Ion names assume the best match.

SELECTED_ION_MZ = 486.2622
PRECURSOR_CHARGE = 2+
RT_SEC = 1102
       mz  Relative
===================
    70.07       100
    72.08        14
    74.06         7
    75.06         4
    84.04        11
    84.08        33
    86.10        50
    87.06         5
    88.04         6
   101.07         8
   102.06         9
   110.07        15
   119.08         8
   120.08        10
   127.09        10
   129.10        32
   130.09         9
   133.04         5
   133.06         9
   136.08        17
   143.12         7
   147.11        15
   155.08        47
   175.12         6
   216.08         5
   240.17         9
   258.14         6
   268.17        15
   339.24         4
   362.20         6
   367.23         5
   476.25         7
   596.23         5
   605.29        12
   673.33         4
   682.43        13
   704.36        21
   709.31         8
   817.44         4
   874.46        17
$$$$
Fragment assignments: 147.11 (y1), 362.20 (y3), 476.25 (y4), 605.29 (y5), 704.36 (y6), 817.44 (y7), 874.46 (y8), 155.08 (b2), 268.17 (b3), 367.23 (b4), 129.10 (y1-H2O), 130.09 (y1-NH3), 258.14 (y2-NH3), 127.09 (a2), 240.17 (a3), 339.24 (a4), 70.07 (imm(P)), 72.08 (imm(V)), 84.04 (imm(E-H2O)), 84.08 (imm(K-NH3)), 86.10 (imm(L/I)), 87.06 (imm(N)), 101.07 (imm(Q)), 102.06 (imm(E))
Candidate: PGIVENSQK (0.99)
Modified residues: none | Calculated monoisotopic mass: 970.5084 Da | Error: +1.5 ppm | Share of listed intensity explained: 78% | Cleavages seen: 7 of 8 | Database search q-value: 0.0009 | Taxon: Mytilus edulis

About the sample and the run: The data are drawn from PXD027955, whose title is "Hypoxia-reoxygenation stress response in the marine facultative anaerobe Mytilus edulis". The sample derives from Mytilus edulis. The sample: material: digestive gland mitochondria; extract: phosphoprotein enrichment; treatment: hypoxia-reoxygenation (10 min anoxia, 15 min reoxygenation). The proteins were cleaved with trypsin. Measured on Q Exactive.